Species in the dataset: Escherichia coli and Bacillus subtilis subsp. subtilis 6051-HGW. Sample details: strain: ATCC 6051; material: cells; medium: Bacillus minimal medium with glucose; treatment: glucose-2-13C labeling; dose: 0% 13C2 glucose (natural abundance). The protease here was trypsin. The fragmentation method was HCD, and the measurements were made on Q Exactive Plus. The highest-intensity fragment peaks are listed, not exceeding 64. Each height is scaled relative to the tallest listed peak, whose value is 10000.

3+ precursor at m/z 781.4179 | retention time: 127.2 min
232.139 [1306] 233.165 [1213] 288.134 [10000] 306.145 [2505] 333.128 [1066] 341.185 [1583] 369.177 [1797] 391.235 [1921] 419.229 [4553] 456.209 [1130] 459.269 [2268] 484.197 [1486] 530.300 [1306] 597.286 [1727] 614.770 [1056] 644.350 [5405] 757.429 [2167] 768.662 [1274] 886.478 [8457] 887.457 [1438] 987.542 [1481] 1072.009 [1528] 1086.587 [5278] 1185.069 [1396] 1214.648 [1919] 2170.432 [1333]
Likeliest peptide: GTFIIDPDGVIQTVEINAGGIGR
Conf.: 90%
Not ruled out: none found
Modified residues: none
Calculated mass: 2341.2278 Da
Precursor mass error: +1.7 ppm
Bond coverage: 10 of 22
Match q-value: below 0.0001
Organism: Bacillus subtilis
Neutral mass: 2341.232 Da
Order not fixed by the main ion series: G1-F3, I5-I11, T13-V14, G19-I21, G22-R23
Fragment annotation: b3-18 288.134 | y9 886.478 | y7 644.350 | y11 1086.587 | b4 419.229 | b3 306.145 | y5 459.269 | y8 757.429 | a4 391.235 | y12 1214.648 | internal PDGV 369.177 | y2 232.139 | y6 530.300